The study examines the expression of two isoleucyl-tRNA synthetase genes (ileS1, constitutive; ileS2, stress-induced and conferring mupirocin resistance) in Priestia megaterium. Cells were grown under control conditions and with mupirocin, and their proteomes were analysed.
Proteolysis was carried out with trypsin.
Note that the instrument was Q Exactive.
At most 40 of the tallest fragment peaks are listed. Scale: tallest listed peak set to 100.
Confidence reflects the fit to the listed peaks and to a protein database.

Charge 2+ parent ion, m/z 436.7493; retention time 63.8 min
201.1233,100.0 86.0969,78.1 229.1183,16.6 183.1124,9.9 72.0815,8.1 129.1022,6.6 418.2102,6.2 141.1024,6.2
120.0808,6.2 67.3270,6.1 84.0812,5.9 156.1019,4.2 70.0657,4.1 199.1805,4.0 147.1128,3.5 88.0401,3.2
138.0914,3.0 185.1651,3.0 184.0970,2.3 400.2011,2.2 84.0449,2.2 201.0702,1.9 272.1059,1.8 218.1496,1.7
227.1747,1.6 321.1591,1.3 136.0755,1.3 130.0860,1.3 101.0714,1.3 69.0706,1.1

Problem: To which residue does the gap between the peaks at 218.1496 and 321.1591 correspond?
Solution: They sit 103.0095 apart, and that matches cysteine (C) (residue mass 103.0092).

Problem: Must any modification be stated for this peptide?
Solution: Modifications to report: none.

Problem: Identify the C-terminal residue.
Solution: It is lysine (K).

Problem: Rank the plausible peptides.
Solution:
#1 DLLLPCAK (high)

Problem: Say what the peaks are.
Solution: [(201.1233, "a2"), (86.0969, "immonium L/I"), (229.1183, "b2"), (129.1022, "y1-H2O"), (418.2102, "y4"), (84.0812, "immonium K-NH3"), (70.0657, "immonium P"), (199.1805, "int LL-CO"), (147.1128, "y1"), (88.0401, "a1"), (400.2011, "y4-H2O"), (201.0702, "int PC"), (272.1059, "int PCA"), (218.1496, "y2"), (227.1747, "int LL"), (321.1591, "y3"), (130.0860, "y1-NH3")]

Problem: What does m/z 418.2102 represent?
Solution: m/z 418.2102, ion y4, the last 4 residues (PCAK), charge 1+.

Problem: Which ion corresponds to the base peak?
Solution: m/z 201.1233: a2, the first 2 residues (DL), charge 1+, minus CO.

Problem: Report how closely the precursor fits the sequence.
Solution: A theoretical m/z of 436.7491 puts the error at +0.4 ppm.

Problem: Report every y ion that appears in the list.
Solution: y1, y2, y3 and y4.